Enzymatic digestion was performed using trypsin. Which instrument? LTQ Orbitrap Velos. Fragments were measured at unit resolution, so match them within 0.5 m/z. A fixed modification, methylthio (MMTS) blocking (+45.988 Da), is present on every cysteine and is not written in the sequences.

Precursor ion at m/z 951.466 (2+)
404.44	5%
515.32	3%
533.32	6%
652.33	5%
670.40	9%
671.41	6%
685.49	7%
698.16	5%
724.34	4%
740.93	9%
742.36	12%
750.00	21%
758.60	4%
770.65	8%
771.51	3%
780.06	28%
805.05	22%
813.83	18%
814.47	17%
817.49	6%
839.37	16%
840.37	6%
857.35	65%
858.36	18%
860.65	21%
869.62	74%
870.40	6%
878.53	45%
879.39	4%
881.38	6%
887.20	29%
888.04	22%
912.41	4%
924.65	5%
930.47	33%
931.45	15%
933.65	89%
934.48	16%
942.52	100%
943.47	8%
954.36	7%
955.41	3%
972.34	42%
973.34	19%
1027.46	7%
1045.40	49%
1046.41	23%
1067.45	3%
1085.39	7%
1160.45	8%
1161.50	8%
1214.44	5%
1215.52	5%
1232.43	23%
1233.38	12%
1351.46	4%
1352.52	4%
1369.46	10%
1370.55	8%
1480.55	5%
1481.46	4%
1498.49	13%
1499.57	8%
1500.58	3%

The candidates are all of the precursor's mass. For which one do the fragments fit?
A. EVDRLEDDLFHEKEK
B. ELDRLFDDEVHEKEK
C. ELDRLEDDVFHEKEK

Candidate A, EVDRLEDDLFHEKEK.

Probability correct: 0.99
Explained peaks: y4-H2O = 515.32, y4 = 533.32, y5-H2O = 652.33, y5 = 670.40, b6-H2O = 724.34, b6 = 742.36, b12^2+ = 750.00, y12^2+ = 780.06, b13^2+ = 813.83, y6 = 817.49, b7-H2O = 839.37, b7 = 857.35, b7 13C = 858.36, b14^2+ = 878.53, y14^2+ = 887.20, y7-H2O = 912.41, y7 = 930.47, y7 13C = 931.45, p-H2O^2+ = 942.52, b8-H2O = 954.36, b8 = 972.34, b8 13C = 973.34, y8-H2O = 1027.46, y8 = 1045.40, y8 13C = 1046.41, b9-H2O = 1067.45, b9 = 1085.39, y9 = 1160.45, b10-H2O = 1214.44, b10-NH3 = 1215.52, b10 = 1232.43, b10 13C = 1233.38, b11-H2O = 1351.46, b11 = 1369.46, b11 13C = 1370.55, b12-H2O = 1480.55, b12 = 1498.49, b12 13C = 1499.57